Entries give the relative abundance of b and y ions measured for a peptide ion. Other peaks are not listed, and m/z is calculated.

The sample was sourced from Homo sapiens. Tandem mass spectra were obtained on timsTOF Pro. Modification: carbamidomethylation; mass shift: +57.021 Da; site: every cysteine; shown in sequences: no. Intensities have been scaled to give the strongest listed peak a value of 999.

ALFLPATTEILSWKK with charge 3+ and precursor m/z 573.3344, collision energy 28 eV
185.128; 516 = b2
332.197; 279 = b3
461.287; 365 = y3
502.792; 559 = y8²⁺
548.319; 795 = y4
588.835; 483 = y10²⁺
637.361; 999 = y11²⁺
661.403; 387 = y5
693.903; 301 = y12²⁺
767.437; 279 = y13²⁺
903.530; 462 = y7
1004.578; 365 = y8
1105.625; 344 = y9
1176.662; 322 = y10
1273.715; 236 = y11

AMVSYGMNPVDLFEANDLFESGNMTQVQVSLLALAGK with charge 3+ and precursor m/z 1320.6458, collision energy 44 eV
388.255; 279 = y4
740.311; 441 = b7
772.493; 264 = y8
1050.475; 999 = b10
1098.688; 132 = y11
1165.502; 323 = b11
1168.102; 279 = y22²⁺
1203.620; 955 = y23²⁺
1268.142; 500 = y24²⁺
1341.676; 382 = y25²⁺
1425.654; 529 = b13

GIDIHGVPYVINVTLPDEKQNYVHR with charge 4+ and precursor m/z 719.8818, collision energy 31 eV
297.156; 350 = b6²⁺
312.178; 462 = y2
395.216; 380 = b8²⁺
411.246; 313 = y3
476.748; 515 = b9²⁺
526.282; 529 = b10²⁺
536.283; 246 = b5
537.278; 440 = y8²⁺
574.310; 246 = y4
582.824; 559 = b11²⁺
593.304; 537 = b6
594.791; 320 = y9²⁺
639.846; 477 = b12²⁺
643.318; 999 = y10²⁺
688.353; 403 = y5
689.380; 336 = b13²⁺
692.373; 552 = b7
699.860; 350 = y11²⁺
739.904; 425 = b14²⁺
750.384; 477 = y12²⁺
799.918; 350 = y13²⁺
816.411; 306 = y6
856.939; 745 = y14²⁺
913.481; 745 = y15²⁺
952.489; 529 = b9
963.016; 470 = y16²⁺
1051.557; 440 = b10
1093.074; 268 = y18²⁺
1164.641; 626 = b11
1171.119; 261 = y20²⁺
1188.576; 142 = y9
1278.684; 253 = b12
1285.628; 350 = y10
1398.712; 291 = y11
1499.760; 268 = y12

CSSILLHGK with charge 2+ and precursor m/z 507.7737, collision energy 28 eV
248.070; 143 = b2
335.102; 395 = b3
341.193; 834 = y3
448.186; 346 = b4
454.277; 516 = y4
561.270; 170 = b5
567.361; 779 = y5
680.445; 170 = y6
767.477; 999 = y7
811.413; 192 = b7
854.509; 263 = y8

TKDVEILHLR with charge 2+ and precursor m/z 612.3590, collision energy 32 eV
345.177; 741 = b3
444.245; 236 = b4
538.346; 247 = y4
651.430; 698 = y5
780.473; 344 = y6
879.541; 236 = y7
936.515; 97 = b8
994.568; 999 = y8
1049.599; 118 = b9

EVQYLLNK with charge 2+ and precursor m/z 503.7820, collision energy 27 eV
261.156; 674 = y2
374.240; 749 = y3
487.324; 400 = y4
633.324; 275 = b5
650.387; 999 = y5
778.446; 250 = y6
877.514; 316 = y7

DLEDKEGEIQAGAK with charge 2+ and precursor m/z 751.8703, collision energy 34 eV
218.150; 500 = y2
346.208; 697 = y4
358.161; 581 = b3
474.267; 232 = y5
587.351; 999 = y6
601.283; 441 = b5
716.394; 465 = y7
730.325; 441 = b6
773.415; 941 = y8
902.458; 232 = y9
916.389; 569 = b8
1029.474; 290 = b9
1030.553; 116 = y10
1145.580; 500 = y11
1157.532; 279 = b10
1228.569; 511 = b11
1274.622; 441 = y12
1356.628; 534 = b13

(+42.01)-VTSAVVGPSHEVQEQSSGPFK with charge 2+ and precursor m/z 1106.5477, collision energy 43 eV
535.287; 100 = y5
879.421; 366 = y8
1007.479; 433 = y9
1106.548; 999 = y10

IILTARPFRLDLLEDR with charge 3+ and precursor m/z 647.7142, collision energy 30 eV
290.146; 999 = y2
515.288; 902 = y8²⁺
637.349; 680 = y10²⁺
645.357; 278 = y5
648.893; 985 = b11²⁺
705.435; 361 = b12²⁺
826.498; 736 = b14²⁺
884.012; 555 = b15²⁺

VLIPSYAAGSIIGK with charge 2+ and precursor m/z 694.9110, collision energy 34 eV
213.160; 655 = b2
317.218; 76 = y3
326.244; 688 = b3
517.334; 487 = y5
574.356; 562 = y6
645.393; 428 = y7
716.430; 604 = y8
879.493; 386 = y9
966.525; 369 = y10
1063.578; 999 = y11
1176.662; 411 = y12
1185.688; 92 = b12

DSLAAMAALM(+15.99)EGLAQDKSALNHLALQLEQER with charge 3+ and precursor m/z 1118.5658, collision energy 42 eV
304.162; 224 = y2
387.187; 245 = b4
458.225; 999 = b5
674.347; 306 = y5
802.405; 149 = y6
1099.611; 71 = y9
1340.675; 71 = b26²⁺
1383.216; 153 = y25²⁺
1448.736; 267 = y26²⁺
1484.255; 384 = y27²⁺
1519.774; 82 = y28²⁺
1534.834; 174 = y13
1621.866; 78 = y14

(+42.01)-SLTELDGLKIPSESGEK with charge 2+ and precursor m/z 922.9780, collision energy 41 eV
344.182; 328 = b3
473.224; 999 = b4
586.308; 180 = b5
1259.648; 704 = y12
1372.732; 835 = y13

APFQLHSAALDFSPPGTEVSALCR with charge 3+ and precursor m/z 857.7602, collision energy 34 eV
335.150; 401 = y2
448.234; 270 = y3
462.240; 408 = b9²⁺
496.745; 153 = y9²⁺
518.782; 423 = b10²⁺
576.296; 66 = b11²⁺
593.798; 999 = y11²⁺
606.303; 255 = y5
637.314; 328 = y12²⁺
649.830; 445 = b12²⁺
693.346; 343 = b13²⁺
694.367; 379 = b6
705.371; 66 = y6
710.848; 357 = y13²⁺
741.872; 423 = b14²⁺
790.399; 460 = b15²⁺
834.414; 430 = y7
852.436; 365 = b8
869.433; 460 = b17²⁺
923.473; 139 = b9
935.461; 80 = y8
983.489; 73 = b19²⁺
992.483; 416 = y9
1027.005; 474 = b20²⁺
1036.557; 241 = b10
1089.536; 226 = y10
1151.584; 66 = b11
1186.589; 343 = y11
1273.620; 401 = y12
1298.653; 182 = b12
1385.685; 357 = b13
1535.716; 350 = y14